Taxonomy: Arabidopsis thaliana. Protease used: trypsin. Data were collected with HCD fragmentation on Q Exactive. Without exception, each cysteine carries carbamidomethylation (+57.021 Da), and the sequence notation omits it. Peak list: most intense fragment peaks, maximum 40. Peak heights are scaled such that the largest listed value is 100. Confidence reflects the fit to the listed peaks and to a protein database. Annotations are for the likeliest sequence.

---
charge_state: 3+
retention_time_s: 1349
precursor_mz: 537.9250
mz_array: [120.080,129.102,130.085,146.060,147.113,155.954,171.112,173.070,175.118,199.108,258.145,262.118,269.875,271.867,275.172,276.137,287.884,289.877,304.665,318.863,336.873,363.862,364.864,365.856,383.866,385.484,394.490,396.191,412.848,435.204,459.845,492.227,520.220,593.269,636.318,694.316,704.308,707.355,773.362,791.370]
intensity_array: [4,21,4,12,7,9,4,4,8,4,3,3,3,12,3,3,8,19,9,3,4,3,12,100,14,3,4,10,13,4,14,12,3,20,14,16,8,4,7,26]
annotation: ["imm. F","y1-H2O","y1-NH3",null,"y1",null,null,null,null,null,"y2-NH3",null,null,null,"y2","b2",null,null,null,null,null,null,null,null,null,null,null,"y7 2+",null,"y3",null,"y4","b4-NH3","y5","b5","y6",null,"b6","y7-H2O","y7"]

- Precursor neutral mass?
  1610.753 Da = 3 × (m/z − 1.00728).

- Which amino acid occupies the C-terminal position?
  The residue is lysine (K).

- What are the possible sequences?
  - M(+15.99)KFNVANPTTGCQK, probability 99%

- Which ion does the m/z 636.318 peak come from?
  The peak at m/z 636.318 is assigned to b5, which represents the first 5 residues (MKFNV), charge 1+.

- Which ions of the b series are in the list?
  b2, b5 and b6.